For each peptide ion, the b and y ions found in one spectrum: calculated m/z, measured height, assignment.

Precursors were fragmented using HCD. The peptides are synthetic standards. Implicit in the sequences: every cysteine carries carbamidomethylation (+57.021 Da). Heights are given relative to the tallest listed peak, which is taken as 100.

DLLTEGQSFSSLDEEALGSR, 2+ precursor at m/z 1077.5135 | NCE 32
175.1190 ... 16 <y1>
229.1183 ... 100 <b2>
262.1510 ... 10 <y2>
319.1725 ... 56 <y3>
342.2024 ... 37 <b3>
432.2565 ... 25 <y4>
443.2500 ... 28 <b4>
503.2936 ... 40 <y5>
572.2926 ... 6 <b5>
629.3141 ... 5 <b6>
632.3362 ... 23 <y6>
757.3727 ... 5 <b7>
761.3788 ... 47 <y7>
763.3601 ... 3 <y14++>
844.4047 ... 5 <b8>
876.4058 ... 53 <y8>
963.4580 ... 4 <y18++>
989.4898 ... 27 <y9>
991.4731 ... 4 <b9>
1076.5219 ... 46 <y10>
1163.5538 ... 88 <y11>
1310.6223 ... 53 <y12>
1397.6543 ... 90 <y13>
1525.7129 ... 16 <y14>
1582.7344 ... 63 <y15>
1711.7770 ... 20 <y16>
1812.8246 ... 15 <y17>

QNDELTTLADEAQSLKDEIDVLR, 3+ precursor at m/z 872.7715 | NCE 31
175.1190 ... 11 <y1>
243.1088 ... 15 <b2>
288.2030 ... 4 <y2>
358.1357 ... 5 <b3>
387.2714 ... 22 <y3>
487.1783 ... 11 <b4>
494.2771 ... 4 <y8++>
502.2984 ... 6 <y4>
550.8192 ... 4 <y9++>
594.3351 ... 5 <y10++>
600.2624 ... 6 <b5>
615.3824 ... 5 <y5>
658.3644 ... 4 <y11++>
693.8830 ... 11 <y12++>
744.4250 ... 10 <y6>
758.4043 ... 21 <y13++>
815.9178 ... 23 <y14++>
851.4363 ... 69 <y15++>
859.4520 ... 23 <y7>
907.9783 ... 44 <y16++>
958.5022 ... 61 <y17++>
987.5469 ... 20 <y8>
1009.0261 ... 100 <y18++>
1065.5681 ... 34 <y19++>
1100.6310 ... 9 <y9>
1130.0894 ... 11 <y20++>
1244.6243 ... 5 <y22++>
1315.7216 ... 8 <y11>
1386.7587 ... 8 <y12>
1515.8013 ... 4 <y13>
1630.8282 ... 5 <y14>
1701.8654 ... 3 <y15>

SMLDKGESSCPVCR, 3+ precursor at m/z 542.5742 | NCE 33
168.0784 ... 2 <y2++>
175.1190 ... 13 <y1>
219.0798 ... 20 <b2>
266.1390 ... 19 <y4++>
332.1638 ... 3 <b3>
335.1496 ... 9 <y2>
346.1544 ... 5 <y5++>
434.2180 ... 10 <y3>
447.1908 ... 2 <b4>
531.2708 ... 100 <y4>
575.2858 ... 2 <b5>
590.2659 ... 15 <y10++>
632.3073 ... 3 <b6>
647.7794 ... 12 <y11++>
691.3015 ... 17 <y5>
704.3214 ... 31 <y12++>
761.3498 ... 6 <b7>
778.3334 ... 6 <y6>
848.3818 ... 4 <b8>
865.3655 ... 12 <y7>
935.4139 ... 4 <b9>
994.4081 ... 3 <y8>
1051.4296 ... 14 <y9>

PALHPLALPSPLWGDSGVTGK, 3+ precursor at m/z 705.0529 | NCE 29
147.1128 ... 4 <y1>
169.0972 ... 4 <b2>
204.1343 ... 9 <y2>
282.1812 ... 7 <b3>
305.1819 ... 20 <y3>
315.1921 ... 5 <b6++>
350.7107 ... 27 <b7++>
404.2504 ... 3 <y4>
407.2527 ... 21 <b8++>
419.2401 ... 25 <b4>
453.7194 ... 16 <y9++>
455.7791 ... 12 <b9++>
461.2718 ... 6 <y5>
499.2951 ... 19 <b10++>
510.2614 ... 2 <y10++>
516.2929 ... 2 <b5>
547.8215 ... 18 <b11++>
548.3038 ... 25 <y6>
558.7878 ... 99 <y11++>
602.3038 ... 2 <y12++>
604.3635 ... 15 <b12++>
629.3770 ... 6 <b6>
650.8303 ... 32 <y13++>
663.3308 ... 16 <y7>
697.4032 ... 10 <b13++>
700.4141 ... 28 <b7>
707.3723 ... 5 <y14++>
720.3522 ... 100 <y8>
725.9139 ... 3 <b14++>
783.4274 ... 1 <b15++>
813.4981 ... 84 <b8>
847.9592 ... 1 <y17++>
855.4541 ... 2 <b17++>
906.4316 ... 94 <y9>
910.5509 ... 2 <b9>
997.5829 ... 41 <b10>
1019.5156 ... 18 <y10>
1116.5684 ... 28 <y11>
1203.6005 ... 9 <y12>
1207.7197 ... 28 <b12>
1300.6532 ... 9 <y13>

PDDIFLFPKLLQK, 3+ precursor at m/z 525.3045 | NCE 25
147.1128 ... 20 <y1>
213.0870 ... 27 <b2>
328.1139 ... 21 <b3>
363.7473 ... 72 <y6++>
388.2554 ... 8 <y3>
437.2815 ... 21 <y7++>
441.1980 ... 16 <b4>
537.2869 ... 8 <b9++>
567.3577 ... 19 <y9++>
588.2664 ... 37 <b5>
593.8290 ... 9 <b10++>
623.8997 ... 10 <y10++>
681.4132 ... 61 <y11++>
701.3505 ... 56 <b6>
726.4872 ... 74 <y6>
738.9267 ... 100 <y12++>
848.4189 ... 14 <b7>
873.5557 ... 20 <y7>

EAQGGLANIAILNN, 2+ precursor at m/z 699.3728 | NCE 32
133.0608 ... 66 <y1>
201.0870 ... 3 <b2>
247.1037 ... 100 <y2>
329.1456 ... 8 <b3>
360.1878 ... 46 <y3>
443.1885 ... 6 <b5>
473.2718 ... 9 <y4>
544.3090 ... 5 <y5>
556.2725 ... 17 <b6>
627.3097 ... 19 <b7>
741.3526 ... 45 <b8>
854.4366 ... 46 <b9>
925.4738 ... 58 <b10>
1038.5579 ... 22 <b11>